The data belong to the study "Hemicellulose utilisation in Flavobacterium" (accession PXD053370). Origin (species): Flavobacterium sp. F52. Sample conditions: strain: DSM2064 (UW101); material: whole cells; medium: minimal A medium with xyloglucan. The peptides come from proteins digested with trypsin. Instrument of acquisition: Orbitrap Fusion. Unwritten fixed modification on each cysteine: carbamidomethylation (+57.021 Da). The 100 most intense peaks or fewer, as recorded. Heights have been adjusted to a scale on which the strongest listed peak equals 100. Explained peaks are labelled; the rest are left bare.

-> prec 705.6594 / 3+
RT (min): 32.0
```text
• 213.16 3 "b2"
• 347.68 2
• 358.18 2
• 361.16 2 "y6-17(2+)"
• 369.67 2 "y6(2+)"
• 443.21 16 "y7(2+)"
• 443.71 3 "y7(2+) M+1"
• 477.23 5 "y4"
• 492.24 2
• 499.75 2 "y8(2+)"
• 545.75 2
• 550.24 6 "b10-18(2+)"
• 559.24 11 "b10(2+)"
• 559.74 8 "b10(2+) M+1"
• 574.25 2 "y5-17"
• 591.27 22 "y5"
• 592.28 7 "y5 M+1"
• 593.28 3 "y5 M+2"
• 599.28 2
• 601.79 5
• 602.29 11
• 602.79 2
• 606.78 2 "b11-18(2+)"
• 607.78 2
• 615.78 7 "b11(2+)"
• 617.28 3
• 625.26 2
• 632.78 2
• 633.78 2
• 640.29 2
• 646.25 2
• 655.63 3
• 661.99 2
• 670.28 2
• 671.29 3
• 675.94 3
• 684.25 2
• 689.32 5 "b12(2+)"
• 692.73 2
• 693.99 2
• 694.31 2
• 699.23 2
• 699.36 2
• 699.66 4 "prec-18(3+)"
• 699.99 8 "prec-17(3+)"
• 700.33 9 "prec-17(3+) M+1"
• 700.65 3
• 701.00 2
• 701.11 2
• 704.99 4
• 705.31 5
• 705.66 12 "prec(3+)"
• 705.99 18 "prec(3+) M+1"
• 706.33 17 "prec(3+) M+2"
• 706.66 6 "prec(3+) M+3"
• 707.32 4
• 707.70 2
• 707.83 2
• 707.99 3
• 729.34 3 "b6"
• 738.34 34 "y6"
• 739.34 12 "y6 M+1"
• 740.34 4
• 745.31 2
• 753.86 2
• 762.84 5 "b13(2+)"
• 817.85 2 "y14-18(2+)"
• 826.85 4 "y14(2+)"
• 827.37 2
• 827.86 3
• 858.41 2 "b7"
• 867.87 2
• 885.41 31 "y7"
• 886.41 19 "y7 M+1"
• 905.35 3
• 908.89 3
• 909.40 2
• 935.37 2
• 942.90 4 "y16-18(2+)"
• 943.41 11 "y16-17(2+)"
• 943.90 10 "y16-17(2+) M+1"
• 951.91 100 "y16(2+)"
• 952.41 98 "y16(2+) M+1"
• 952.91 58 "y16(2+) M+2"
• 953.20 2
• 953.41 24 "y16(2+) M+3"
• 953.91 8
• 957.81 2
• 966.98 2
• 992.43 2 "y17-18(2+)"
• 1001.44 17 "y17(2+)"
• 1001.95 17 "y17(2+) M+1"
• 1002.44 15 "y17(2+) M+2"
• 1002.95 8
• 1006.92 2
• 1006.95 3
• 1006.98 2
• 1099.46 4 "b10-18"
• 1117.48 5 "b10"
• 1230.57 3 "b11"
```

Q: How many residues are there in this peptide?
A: The peptide has 18 residues.

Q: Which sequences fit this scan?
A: IVSYEHEGDSIFFNTDNK - 0.99